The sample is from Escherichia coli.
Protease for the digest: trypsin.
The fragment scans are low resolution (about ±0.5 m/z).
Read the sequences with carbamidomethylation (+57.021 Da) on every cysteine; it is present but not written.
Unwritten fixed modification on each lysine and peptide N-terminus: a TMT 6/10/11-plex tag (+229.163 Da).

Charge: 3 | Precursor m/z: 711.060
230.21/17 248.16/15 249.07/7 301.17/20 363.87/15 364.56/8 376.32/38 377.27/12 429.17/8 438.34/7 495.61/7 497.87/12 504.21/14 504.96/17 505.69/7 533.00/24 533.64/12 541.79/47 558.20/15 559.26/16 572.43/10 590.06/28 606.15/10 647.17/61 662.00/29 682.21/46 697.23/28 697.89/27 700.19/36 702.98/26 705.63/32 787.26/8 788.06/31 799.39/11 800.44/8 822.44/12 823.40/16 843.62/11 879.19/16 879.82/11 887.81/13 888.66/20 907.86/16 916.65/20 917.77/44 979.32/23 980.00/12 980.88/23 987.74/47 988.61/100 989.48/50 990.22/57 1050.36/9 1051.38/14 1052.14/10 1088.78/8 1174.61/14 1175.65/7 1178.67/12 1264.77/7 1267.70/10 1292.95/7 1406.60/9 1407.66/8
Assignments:
y1 +K: 376.32
y4++ +HGR: 363.87
y7++ +QLN: 541.79
y8++ +E: 606.15
y11++ +YTV: 787.26
b1 +A: 301.17
b2 +Q: 429.17
b3 +E: 558.20
b5 +YT: 822.44
b7 +VE: 1050.36
b8 +Q: 1178.67
b8++: 590.06
y3-NH3: 572.43
y5-NH3: 823.40
y1 M+1: 377.27
First choice: AQEYTVEQLNHGRK, secure, 99%
Mods: only the fixed ones | Monoisotopic mass: 2130.1587 Da | Explained intensity: 20% | Bond coverage: 9 of 13 | Organism: Escherichia coli | Measured neutral mass: 2130.158 Da